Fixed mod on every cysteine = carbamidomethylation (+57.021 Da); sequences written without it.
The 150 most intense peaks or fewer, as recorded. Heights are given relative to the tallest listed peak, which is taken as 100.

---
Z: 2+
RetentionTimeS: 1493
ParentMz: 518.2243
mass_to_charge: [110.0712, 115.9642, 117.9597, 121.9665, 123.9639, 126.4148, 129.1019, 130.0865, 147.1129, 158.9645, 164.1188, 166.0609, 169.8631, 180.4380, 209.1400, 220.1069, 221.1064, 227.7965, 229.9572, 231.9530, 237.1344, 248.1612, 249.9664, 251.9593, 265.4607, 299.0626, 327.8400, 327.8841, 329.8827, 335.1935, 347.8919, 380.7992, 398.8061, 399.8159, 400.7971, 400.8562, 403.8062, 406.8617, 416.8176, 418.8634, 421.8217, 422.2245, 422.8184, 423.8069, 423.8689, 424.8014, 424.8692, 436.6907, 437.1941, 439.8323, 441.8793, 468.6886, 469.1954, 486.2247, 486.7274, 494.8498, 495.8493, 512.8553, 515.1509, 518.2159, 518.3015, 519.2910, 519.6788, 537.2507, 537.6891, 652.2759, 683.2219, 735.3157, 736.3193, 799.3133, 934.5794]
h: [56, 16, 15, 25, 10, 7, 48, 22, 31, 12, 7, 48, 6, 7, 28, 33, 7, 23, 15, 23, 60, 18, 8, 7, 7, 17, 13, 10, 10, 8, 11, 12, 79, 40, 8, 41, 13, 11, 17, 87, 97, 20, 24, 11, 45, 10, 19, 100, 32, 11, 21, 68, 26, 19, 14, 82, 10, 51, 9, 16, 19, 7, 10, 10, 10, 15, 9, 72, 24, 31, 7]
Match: VHM(ox)DDSSTK
Probability: 0.99
Not ruled out: none in contention
Formula: C40H66N12O18S
Calculated mass: 1034.4339 Da
Error: +0.2 ppm
Matched intensity: 37%
Bond coverage: 8 of 8
Protein's organism: Mus musculus
Stretches of unproven order: none
Fragment matches: y1 +K 147.1129, y2 +T 248.1612, y3 +S 335.1935, y4 +S 422.2245, y5 +D 537.2507, y6 +D 652.2759, y7 +M(ox) 799.3133, y8(2+) +H 468.6886, b2 +VH 237.1344, y1-H2O 129.1019, y1-NH3 130.0865, y7-CH4SO 735.3157, y8-CH4SO(2+) 436.6907, a2 209.1400, p-CH4SO(2+) 486.2247, immonium H 110.0712, y8-CH4SO(2+) iso1 437.1941, p-CH4SO(2+) iso1 486.7274, y7-CH4SO iso1 736.3193

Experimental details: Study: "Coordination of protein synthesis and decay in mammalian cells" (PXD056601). The sample originates from Mus musculus. The peptides come from proteins digested with trypsin. The instrument was Orbitrap Exploris 480, and the fragmentation method was HCD.